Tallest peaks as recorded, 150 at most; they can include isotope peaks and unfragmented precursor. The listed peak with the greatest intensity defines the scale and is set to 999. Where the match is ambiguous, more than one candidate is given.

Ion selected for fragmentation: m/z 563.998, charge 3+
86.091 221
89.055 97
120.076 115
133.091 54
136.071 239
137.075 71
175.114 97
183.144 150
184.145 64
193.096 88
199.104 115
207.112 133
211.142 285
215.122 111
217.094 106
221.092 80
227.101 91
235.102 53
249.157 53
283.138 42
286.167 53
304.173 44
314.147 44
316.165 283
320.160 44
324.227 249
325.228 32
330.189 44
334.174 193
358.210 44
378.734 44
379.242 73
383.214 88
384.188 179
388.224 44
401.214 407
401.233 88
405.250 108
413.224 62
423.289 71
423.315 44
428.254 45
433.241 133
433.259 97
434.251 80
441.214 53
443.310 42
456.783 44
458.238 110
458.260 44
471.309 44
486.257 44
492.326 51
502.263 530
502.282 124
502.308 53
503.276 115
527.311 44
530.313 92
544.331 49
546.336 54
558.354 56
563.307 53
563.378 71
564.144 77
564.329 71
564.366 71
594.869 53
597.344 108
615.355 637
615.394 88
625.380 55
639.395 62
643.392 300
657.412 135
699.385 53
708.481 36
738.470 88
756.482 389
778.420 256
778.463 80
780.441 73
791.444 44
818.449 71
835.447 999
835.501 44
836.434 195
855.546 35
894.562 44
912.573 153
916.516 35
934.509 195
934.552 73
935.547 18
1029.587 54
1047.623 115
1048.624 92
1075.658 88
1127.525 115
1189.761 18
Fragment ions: a2 (207.11) | b2-H2O (217.09) | b3-H2O (316.17) | b3 (334.17) | y3-H2O (383.21) | y3-NH3 (384.19) | y3 (401.21) | b4 (433.24) | y4 (502.26) | a5 (502.31) | b5 (530.31) | y5-H2O (597.34) | y5 (615.36) | a6 (615.39) | b6-H2O (625.38) | b6 (643.39) | b7-H2O (738.47) | b7 (756.48) | y6 (778.42) | y7 (835.45) | b8 (855.55) | b9-H2O (894.56) | b9 (912.57) | y8-H2O (916.52) | y8 (934.51) | y9-H2O (1029.59)
Suggested sequence: FSVVPILVGYLTPER, probability 0.99
Modifications: none | Calculated mass: 1688.9501 Da | Intensity explained: 49% | Observed mass: 1688.972 Da

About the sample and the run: Organism: Schistosoma haematobium. Proteolysis: trypsin. Which instrument? TripleTOF 5600.